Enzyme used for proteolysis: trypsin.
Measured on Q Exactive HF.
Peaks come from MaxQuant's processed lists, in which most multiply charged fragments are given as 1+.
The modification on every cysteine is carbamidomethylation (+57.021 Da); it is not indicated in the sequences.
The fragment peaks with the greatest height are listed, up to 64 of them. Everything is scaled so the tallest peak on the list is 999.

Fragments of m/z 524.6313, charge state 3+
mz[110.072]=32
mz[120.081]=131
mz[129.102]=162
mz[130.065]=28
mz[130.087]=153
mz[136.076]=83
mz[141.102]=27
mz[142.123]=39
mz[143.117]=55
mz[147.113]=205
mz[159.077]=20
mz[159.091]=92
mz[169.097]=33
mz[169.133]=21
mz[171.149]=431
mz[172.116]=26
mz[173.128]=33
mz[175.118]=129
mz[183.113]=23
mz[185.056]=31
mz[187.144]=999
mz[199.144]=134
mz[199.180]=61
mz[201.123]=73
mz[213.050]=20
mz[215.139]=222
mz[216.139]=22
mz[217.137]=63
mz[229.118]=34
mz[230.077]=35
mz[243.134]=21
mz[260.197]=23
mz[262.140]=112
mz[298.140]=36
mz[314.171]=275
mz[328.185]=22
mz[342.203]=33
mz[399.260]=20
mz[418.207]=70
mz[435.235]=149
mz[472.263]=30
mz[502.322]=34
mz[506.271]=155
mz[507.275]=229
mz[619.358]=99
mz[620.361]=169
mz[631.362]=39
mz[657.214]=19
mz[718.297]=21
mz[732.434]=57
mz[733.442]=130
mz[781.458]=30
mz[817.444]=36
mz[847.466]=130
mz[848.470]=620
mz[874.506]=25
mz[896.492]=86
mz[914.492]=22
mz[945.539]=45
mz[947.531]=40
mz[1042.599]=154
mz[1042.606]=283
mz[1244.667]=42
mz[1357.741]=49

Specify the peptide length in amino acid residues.
14 residues long.

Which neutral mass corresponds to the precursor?
Computed: 1570.872 Da. Method: (m/z − 1.00728) × 3.

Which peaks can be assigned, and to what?
147.113 = y1, 262.140 = y2, 874.506 = y7, 945.539 = y8, 1042.606 = y9, 1244.667 = y11, 1357.741 = y12, 215.139 = b2, 129.102 = y1-18, 130.087 = y1-17, 187.144 = a2, 328.185 = internal LVD, 472.263 = internal PAFR, 120.081 = Imm-F

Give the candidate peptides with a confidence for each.
TLLSDPAFRPLVDK - confident, 99%

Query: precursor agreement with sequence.
theoretical_mz=524.6312; error=+0.1 ppm.

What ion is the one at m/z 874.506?
The peak at m/z 874.506 is y7: the last 7 residues (FRPLVDK), charge 1+.

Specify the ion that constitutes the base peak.
m/z 187.144 is assigned as a2, that is, the first 2 residues (TL), charge 1+, minus CO.

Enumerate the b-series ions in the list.
b2.